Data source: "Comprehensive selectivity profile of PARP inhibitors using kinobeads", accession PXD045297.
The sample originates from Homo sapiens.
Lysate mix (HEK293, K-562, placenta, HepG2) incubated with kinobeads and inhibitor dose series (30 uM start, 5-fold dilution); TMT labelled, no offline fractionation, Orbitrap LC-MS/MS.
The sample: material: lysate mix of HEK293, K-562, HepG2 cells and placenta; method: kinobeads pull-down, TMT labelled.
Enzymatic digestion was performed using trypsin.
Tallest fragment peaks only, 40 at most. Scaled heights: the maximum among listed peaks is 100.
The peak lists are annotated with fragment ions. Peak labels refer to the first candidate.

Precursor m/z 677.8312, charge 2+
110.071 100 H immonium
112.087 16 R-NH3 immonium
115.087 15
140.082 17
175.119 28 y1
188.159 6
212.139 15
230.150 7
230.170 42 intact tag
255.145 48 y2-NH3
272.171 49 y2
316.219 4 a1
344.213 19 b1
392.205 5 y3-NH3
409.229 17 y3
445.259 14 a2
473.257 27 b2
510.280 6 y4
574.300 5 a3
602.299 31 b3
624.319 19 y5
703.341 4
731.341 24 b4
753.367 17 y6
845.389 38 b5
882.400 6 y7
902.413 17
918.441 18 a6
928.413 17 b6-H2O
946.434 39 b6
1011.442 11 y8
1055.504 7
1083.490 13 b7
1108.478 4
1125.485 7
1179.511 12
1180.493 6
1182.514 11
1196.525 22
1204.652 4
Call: [TMT6plex]-NEEENTHPR (0.99)
Formula: C52[13C]4H88N17[15N]O21; Precursor error: +0.2 ppm; Bonds covered: 8 of 8; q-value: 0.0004; Protein match: Tyrosine-protein kinase Fes/Fps (FES, P07332); Position in protein: 340-348; Protein's organism: Homo sapiens; Order not shown by the fragments: none